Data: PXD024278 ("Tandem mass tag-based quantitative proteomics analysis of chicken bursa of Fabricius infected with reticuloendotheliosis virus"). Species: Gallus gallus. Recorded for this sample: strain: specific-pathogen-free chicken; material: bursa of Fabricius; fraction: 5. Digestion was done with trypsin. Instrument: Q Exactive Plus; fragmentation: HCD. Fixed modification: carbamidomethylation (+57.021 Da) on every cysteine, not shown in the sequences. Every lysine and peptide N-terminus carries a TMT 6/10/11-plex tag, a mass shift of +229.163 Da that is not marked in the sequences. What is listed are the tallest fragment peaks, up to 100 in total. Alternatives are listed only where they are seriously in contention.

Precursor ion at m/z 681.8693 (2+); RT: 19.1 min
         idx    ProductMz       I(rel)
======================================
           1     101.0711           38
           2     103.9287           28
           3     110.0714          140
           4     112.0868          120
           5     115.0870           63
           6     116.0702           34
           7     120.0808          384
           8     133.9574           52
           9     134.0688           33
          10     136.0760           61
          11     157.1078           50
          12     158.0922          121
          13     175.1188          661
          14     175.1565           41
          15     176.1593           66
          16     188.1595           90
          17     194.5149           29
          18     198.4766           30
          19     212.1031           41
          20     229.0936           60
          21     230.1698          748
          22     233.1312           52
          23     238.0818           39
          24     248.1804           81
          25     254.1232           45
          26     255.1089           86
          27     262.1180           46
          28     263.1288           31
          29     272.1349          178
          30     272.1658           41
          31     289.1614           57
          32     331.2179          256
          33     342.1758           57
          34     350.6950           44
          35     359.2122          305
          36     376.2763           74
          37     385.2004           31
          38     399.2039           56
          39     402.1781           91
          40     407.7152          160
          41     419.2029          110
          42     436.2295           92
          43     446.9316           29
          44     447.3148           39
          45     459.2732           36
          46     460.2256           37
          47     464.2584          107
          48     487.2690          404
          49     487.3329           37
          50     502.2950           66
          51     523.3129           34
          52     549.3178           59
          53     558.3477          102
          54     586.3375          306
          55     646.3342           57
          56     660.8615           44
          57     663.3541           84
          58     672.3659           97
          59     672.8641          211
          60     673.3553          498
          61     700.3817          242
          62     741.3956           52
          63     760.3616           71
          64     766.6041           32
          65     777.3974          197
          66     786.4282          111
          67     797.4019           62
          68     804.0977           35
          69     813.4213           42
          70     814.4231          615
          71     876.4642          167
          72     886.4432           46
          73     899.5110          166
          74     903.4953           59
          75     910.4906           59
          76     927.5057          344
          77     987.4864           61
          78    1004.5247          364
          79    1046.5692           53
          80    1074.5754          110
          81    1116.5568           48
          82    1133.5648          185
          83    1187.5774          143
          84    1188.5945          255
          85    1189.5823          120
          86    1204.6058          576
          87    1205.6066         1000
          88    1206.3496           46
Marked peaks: 175.1188 [y1 +R], 289.1614 [y2 +N], 436.2295 [y3 +F], 549.3178 [y4 +L], 663.3541 [y5 +N], 777.3974 [y6 +N], 876.4642 [y7 +V], 1004.5247 [y8 +Q], 359.2122 [b1 +E], 487.2690 [b2 +Q], 586.3375 [b3 +V], 700.3817 [b4 +N], 814.4231 [b5 +N], 927.5057 [b6 +L], 1074.5754 [b7 +F], 157.1078 [y1-H2O], 158.0922 [y1-NH3], 272.1349 [y2-NH3], 419.2029 [y3-NH3], 646.3342 [y5-NH3], 797.4019 [b5-NH3], 331.2179 [a1], 459.2732 [a2], 558.3477 [a3], 786.4282 [a5], 899.5110 [a6], 672.8641 [precursor-H2O++], 673.3553 [precursor-NH3++], 229.0936 [internal NN], 262.1180 [internal FN], 342.1758 [internal QVN], 101.0711 [immonium Q], 112.0868 [immonium R-NH3], 120.0808 [immonium F], 230.1698 [cleaved tag]
Likeliest peptide: EQVNNLFNR
Confidence: confident, 99%
Elemental formula: C56[13C]4H96N17[15N]O18; Monoisotopic mass: 1361.7255 Da; Precursor mass error: -1.0 ppm; Cleavages seen: 8 of 8; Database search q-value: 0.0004; Species: Gallus gallus; Observed mass: 1361.724 Da; Order taken from the database: none